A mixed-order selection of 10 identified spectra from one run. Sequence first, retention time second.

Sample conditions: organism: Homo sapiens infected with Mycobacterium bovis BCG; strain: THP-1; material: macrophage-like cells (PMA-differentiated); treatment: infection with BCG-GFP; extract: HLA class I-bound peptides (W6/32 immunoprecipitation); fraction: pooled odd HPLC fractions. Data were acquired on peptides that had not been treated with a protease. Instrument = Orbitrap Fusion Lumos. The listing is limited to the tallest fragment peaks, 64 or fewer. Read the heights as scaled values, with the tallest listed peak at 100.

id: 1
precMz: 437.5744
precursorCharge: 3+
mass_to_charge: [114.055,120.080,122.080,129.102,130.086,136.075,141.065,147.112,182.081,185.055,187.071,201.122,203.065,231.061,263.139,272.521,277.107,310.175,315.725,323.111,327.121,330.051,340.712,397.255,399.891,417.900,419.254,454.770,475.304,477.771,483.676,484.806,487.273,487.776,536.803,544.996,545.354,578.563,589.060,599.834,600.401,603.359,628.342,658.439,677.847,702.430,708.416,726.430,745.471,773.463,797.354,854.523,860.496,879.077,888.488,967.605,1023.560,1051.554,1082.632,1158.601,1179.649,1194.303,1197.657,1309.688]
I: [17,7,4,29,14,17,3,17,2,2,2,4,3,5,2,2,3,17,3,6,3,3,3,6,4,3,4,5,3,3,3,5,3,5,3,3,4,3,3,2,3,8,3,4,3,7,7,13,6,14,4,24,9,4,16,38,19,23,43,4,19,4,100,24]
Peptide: [+42.0106]-ADDLKRFLYK
Confidence: 99%
Peak labels:
m/z 147.112: y1 +K
m/z 310.175: y2 +Y
m/z 726.430: y5 +RFL
m/z 854.523: y6 +K
m/z 967.605: y7 +L
m/z 1082.632: y8 +D
m/z 1197.657: y9 +D
m/z 399.891: y9^3
m/z 114.055: b1 +[+42.0106]-A
m/z 129.102: y1-H2O
m/z 130.086: y1-NH3
m/z 419.254: y6-NH3^2
m/z 1179.649: y9-H2O
m/z 203.065: internal DD-CO
m/z 231.061: internal DD
m/z 545.354: internal LKRF
m/z 120.080: immonium F
m/z 136.075: immonium Y
Elution time: 66.1 minutes

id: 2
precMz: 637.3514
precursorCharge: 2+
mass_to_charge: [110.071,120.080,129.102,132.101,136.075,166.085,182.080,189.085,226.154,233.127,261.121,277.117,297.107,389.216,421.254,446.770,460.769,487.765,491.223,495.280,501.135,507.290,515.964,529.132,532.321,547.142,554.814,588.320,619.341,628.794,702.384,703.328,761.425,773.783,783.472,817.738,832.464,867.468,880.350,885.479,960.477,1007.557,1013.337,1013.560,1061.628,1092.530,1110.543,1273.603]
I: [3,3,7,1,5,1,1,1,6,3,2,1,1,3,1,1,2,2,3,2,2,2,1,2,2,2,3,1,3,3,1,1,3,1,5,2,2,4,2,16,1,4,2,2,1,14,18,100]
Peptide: YPKPALLHSTF
Confidence: 99%
Peak labels:
m/z 166.085: y1 +F
m/z 491.223: y4 +HST
m/z 885.479: y8
m/z 507.290: y9^2 +K
m/z 261.121: b2 +YP
m/z 389.216: b3 +K
m/z 783.472: b7
m/z 460.769: b8^2 +H
m/z 1007.557: b9 +S
m/z 554.814: b10^2 +T
m/z 867.468: y8-H2O
m/z 495.280: b9-H2O^2
m/z 233.127: a2
m/z 532.321: internal PALLH
m/z 110.071: immonium H
m/z 120.080: immonium F
m/z 136.075: immonium Y
Elution time: 51.9 minutes

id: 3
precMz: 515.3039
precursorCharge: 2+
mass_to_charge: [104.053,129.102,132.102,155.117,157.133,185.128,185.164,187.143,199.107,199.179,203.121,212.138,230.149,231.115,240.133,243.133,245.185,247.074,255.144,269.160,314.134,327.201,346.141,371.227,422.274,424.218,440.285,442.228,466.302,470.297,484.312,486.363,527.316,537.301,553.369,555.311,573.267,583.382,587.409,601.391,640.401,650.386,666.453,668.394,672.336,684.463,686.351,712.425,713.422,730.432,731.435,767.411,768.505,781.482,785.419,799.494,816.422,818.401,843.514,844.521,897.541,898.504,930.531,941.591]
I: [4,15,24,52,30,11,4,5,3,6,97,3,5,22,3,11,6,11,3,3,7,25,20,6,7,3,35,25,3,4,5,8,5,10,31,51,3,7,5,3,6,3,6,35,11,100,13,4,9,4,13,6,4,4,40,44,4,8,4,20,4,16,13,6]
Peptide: VMDPTKILI
Confidence: 99%
Peak labels:
m/z 132.102: y1 +I
m/z 245.185: y2 +L
m/z 486.363: y4 +KI
m/z 587.409: y5 +T
m/z 684.463: y6 +P
m/z 799.494: y7 +D
m/z 930.531: y8 +M
m/z 231.115: b2 +VM
m/z 346.141: b3 +D
m/z 672.336: b6 +PTK
m/z 785.419: b7 +I
m/z 898.504: b8 +L
m/z 666.453: y6-H2O
m/z 781.482: y7-H2O
m/z 767.411: b7-H2O
m/z 203.121: a2
m/z 199.107: internal PT
m/z 212.138: internal TK-H2O
m/z 230.149: internal TK
m/z 247.074: internal MD
m/z 314.134: internal DPT
m/z 327.201: internal PTK
m/z 440.285: internal PTKI
m/z 442.228: internal DPTK
m/z 553.369: internal PTKIL
m/z 104.053: immonium M
Elution time: 76.9 minutes

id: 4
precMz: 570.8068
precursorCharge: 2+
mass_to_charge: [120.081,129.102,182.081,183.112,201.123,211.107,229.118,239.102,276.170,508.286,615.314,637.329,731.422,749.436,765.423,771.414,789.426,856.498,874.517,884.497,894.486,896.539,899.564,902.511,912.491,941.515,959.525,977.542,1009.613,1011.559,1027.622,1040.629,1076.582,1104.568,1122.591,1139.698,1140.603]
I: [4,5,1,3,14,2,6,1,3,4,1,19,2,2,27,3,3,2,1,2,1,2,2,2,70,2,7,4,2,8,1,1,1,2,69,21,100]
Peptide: EVFKERIGY
Confidence: 99%
Peak labels:
m/z 182.081: y1 +Y
m/z 239.102: y2 +G
m/z 508.286: y4 +RI
m/z 637.329: y5 +E
m/z 765.423: y6 +K
m/z 912.491: y7 +F
m/z 1011.559: y8 +V
m/z 229.118: b2 +EV
m/z 789.426: b6
m/z 902.511: b7 +I
m/z 959.525: b8 +G
m/z 894.486: y7-H2O
m/z 211.107: b2-H2O
m/z 615.314: b5-H2O
m/z 771.414: b6-H2O
m/z 884.497: b7-H2O
m/z 941.515: b8-H2O
m/z 201.123: a2
m/z 874.517: a7
m/z 1140.603: precursor
m/z 276.170: internal FK
m/z 120.081: immonium F
Elution time: 43.0 minutes

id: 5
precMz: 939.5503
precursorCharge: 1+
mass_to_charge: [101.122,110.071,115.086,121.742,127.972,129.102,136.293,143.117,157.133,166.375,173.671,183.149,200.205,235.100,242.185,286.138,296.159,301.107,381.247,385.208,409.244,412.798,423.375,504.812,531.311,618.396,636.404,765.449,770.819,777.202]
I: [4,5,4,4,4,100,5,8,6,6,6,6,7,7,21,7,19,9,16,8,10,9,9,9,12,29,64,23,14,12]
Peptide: [-17.0265]-QLALKVEGV
Confidence: 99%
Peak labels:
m/z 531.311: y5
m/z 296.159: b3 +[-17.0265]-QLA
m/z 409.244: b4 +L
m/z 636.404: b6 +KV
m/z 765.449: b7 +E
m/z 286.138: y3-H2O
m/z 385.208: y4-H2O
m/z 618.396: b6-H2O
m/z 381.247: a4
Elution time: 80.2 minutes

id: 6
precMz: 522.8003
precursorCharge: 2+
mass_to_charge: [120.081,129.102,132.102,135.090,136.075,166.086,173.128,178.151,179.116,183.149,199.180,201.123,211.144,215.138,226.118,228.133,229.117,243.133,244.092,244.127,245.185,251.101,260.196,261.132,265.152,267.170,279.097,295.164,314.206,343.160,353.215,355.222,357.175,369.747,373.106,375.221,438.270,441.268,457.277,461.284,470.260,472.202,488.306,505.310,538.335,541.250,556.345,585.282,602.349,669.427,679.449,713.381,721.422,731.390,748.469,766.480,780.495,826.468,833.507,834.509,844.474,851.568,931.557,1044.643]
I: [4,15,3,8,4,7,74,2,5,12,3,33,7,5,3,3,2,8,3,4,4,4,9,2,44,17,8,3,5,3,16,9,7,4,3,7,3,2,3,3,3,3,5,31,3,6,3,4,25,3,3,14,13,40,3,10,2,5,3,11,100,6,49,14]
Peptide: SLLENLDKL
Confidence: 99%
Peak labels:
m/z 132.102: y1 +L
m/z 260.196: y2 +K
m/z 375.221: y3 +D
m/z 488.306: y4 +L
m/z 602.349: y5 +N
m/z 731.390: y6 +E
m/z 844.474: y7 +L
m/z 201.123: b2 +SL
m/z 314.206: b3 +L
m/z 713.381: y6-H2O
m/z 826.468: y7-H2O
m/z 173.128: a2
m/z 215.138: internal LE-CO
m/z 228.133: internal NL
m/z 229.117: internal LD
m/z 243.133: internal LE
m/z 244.092: internal EN
m/z 244.127: internal DK
m/z 343.160: internal NLD
m/z 357.175: internal LEN
m/z 470.260: internal LLEN
m/z 472.202: internal ENLD
Elution time: 75.4 minutes

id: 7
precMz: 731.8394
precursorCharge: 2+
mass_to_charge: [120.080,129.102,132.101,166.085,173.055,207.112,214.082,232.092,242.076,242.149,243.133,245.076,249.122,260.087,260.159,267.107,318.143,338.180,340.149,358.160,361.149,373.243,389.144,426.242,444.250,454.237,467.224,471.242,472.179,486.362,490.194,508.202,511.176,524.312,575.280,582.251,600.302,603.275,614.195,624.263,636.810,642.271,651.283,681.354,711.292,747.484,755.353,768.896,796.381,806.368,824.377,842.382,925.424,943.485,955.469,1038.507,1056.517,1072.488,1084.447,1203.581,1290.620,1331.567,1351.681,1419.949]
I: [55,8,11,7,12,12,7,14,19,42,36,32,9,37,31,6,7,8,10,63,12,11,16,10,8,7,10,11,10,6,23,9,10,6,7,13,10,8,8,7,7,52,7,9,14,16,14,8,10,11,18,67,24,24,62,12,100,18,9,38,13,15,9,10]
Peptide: DGSFTLSLHEDEL
Confidence: 99%
Peak labels:
m/z 132.101: y1 +L
m/z 642.271: y5
m/z 755.353: y6 +L
m/z 842.382: y7 +S
m/z 955.469: y8 +L
m/z 1056.517: y9 +T
m/z 1203.581: y10 +F
m/z 1290.620: y11 +S
m/z 173.055: b2 +DG
m/z 260.087: b3 +S
m/z 508.202: b5 +FT
m/z 1331.567: b12
m/z 243.133: y2-H2O
m/z 358.160: y3-H2O
m/z 624.263: y5-H2O
m/z 824.377: y7-H2O
m/z 1038.507: y9-H2O
m/z 636.810: y11-H2O^2
m/z 242.076: b3-H2O
m/z 389.144: b4-H2O
m/z 490.194: b5-H2O
m/z 603.275: b6-H2O
m/z 232.092: a3
m/z 245.076: internal ED
m/z 249.122: internal FT
m/z 267.107: internal HE
m/z 338.180: internal SLH
m/z 467.224: internal SLHE
m/z 511.176: internal HEDE
m/z 120.080: immonium F
Elution time: 78.9 minutes

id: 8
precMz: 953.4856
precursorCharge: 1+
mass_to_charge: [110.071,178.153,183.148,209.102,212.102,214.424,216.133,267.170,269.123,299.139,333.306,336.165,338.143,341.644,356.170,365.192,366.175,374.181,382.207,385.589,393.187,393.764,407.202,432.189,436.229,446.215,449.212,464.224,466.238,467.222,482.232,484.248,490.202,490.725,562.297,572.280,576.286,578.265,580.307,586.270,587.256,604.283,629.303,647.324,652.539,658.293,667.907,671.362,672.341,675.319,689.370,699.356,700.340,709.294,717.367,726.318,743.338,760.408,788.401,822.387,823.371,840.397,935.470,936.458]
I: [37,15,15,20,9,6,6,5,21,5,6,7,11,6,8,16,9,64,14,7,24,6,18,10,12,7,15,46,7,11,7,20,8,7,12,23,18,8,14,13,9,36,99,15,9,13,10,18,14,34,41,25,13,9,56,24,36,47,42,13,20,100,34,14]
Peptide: LPNGPTHAF
Confidence: 99%
Peak labels:
m/z 374.181: y3 +HAF
m/z 572.280: y5 +PT
m/z 629.303: y6 +G
m/z 743.338: y7 +N
m/z 840.397: y8 +P
m/z 382.207: b4
m/z 580.307: b6 +PT
m/z 717.367: b7 +H
m/z 788.401: b8 +A
m/z 356.170: y3-H2O
m/z 726.318: y7-NH3
m/z 822.387: y8-H2O
m/z 823.371: y8-NH3
m/z 562.297: b6-H2O
m/z 699.356: b7-H2O
m/z 700.340: b7-NH3
m/z 183.148: a2
m/z 689.370: a7
m/z 760.408: a8
m/z 935.470: precursor-H2O
m/z 936.458: precursor-NH3
m/z 209.102: internal HA
m/z 212.102: internal PN
m/z 269.123: internal PNG
m/z 336.165: internal PTH
m/z 366.175: internal PNGP
m/z 393.187: internal GPTH
m/z 407.202: internal PTHA
m/z 467.222: internal PNGPT
m/z 604.283: internal PNGPTH
m/z 110.071: immonium H
Elution time: 43.1 minutes

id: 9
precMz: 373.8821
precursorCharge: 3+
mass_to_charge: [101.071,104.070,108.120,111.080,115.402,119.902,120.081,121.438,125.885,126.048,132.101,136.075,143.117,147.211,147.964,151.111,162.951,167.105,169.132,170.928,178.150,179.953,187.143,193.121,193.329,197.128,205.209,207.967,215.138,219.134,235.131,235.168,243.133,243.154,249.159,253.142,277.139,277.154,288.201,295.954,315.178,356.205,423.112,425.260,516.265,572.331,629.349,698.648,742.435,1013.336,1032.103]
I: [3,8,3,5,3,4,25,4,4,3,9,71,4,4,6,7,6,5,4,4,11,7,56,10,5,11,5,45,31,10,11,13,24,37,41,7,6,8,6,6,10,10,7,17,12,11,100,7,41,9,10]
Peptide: TLYLGFHRL
Confidence: 99%
Peak labels:
m/z 132.101: y1 +L
m/z 288.201: y2 +R
m/z 425.260: y3 +H
m/z 572.331: y4 +F
m/z 629.349: y5 +G
m/z 315.178: y5^2
m/z 742.435: y6 +L
m/z 215.138: b2 +TL
m/z 197.128: b2-H2O
m/z 187.143: a2
m/z 249.159: internal LY-CO
m/z 277.154: internal LY
m/z 120.081: immonium F
m/z 136.075: immonium Y
Elution time: 54.9 minutes

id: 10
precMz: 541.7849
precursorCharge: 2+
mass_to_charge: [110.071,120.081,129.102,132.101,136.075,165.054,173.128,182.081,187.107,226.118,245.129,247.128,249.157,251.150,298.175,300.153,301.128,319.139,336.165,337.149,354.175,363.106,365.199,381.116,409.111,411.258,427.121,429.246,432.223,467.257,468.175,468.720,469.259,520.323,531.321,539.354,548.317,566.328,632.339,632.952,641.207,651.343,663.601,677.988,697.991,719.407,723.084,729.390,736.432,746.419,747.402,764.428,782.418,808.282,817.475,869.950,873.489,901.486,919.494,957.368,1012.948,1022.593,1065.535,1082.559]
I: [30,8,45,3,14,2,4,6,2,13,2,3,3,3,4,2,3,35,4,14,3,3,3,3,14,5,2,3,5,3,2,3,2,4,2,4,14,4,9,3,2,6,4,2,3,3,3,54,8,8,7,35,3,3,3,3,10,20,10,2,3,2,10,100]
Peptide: [-17.0265]-QNKPSLLHY
Confidence: 99%
Peak labels:
m/z 182.081: y1 +Y
m/z 319.139: y2 +H
m/z 432.223: y3 +L
m/z 632.339: y5 +SL
m/z 729.390: y6 +P
m/z 365.199: y6^2
m/z 429.246: y7^2 +K
m/z 354.175: b3 +[-17.0265]-QNK
m/z 226.118: b4^2 +P
m/z 651.343: b6 +SL
m/z 764.428: b7 +L
m/z 901.486: b8 +H
m/z 301.128: y2-H2O
m/z 336.165: b3-H2O
m/z 337.149: b3-NH3
m/z 746.419: b7-H2O
m/z 747.402: b7-NH3
m/z 736.432: a7
m/z 873.489: a8
m/z 1082.559: precursor
m/z 251.150: internal LH
m/z 298.175: internal PSL
m/z 411.258: internal PSLL
m/z 548.317: internal PSLLH
m/z 110.071: immonium H
m/z 136.075: immonium Y
Elution time: 50.3 minutes